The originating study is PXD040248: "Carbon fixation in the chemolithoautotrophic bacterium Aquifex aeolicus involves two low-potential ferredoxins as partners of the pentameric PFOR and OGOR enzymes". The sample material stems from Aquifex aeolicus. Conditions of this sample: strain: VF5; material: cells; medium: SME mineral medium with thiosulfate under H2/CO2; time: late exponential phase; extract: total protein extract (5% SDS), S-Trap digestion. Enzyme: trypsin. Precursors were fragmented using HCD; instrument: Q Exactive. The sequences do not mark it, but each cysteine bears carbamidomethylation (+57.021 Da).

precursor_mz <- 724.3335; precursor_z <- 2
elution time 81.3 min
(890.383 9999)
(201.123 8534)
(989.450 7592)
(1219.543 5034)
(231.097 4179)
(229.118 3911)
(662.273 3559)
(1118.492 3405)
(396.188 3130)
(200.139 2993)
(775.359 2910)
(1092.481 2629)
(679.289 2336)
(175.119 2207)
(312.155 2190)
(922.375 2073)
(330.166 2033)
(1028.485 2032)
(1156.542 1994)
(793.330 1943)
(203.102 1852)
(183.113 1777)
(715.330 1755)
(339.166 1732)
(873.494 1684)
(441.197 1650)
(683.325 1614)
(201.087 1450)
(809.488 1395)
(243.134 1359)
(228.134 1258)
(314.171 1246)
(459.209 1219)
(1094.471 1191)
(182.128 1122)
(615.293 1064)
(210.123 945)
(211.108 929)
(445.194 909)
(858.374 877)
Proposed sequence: DITEVDINEEDR
Confidence: 0.99
Runners-up: none
Precursor mass error: +3.5 ppm; Organism: Aquifex aeolicus; Measured neutral mass: 1446.652 Da; Order not fixed by the main ion series: D1-I2, N8-D11
Marked peaks: {"175.119": "y1", "200.139": "int(IN-CO)", "201.123": "a2", "203.102": "int(TE-CO)", "211.108": "b2-H2O", "228.134": "int(IN)", "229.118": "b2", "231.097": "int(TE)", "312.155": "b3-H2O", "330.166": "b3", "441.197": "b4-H2O", "445.194": "int(TEVD)", "459.209": "b4", "662.273": "y5", "715.330": "parent-H2O^2", "775.359": "y6", "890.383": "y7", "989.450": "y8", "1118.492": "y9", "1219.543": "y10"}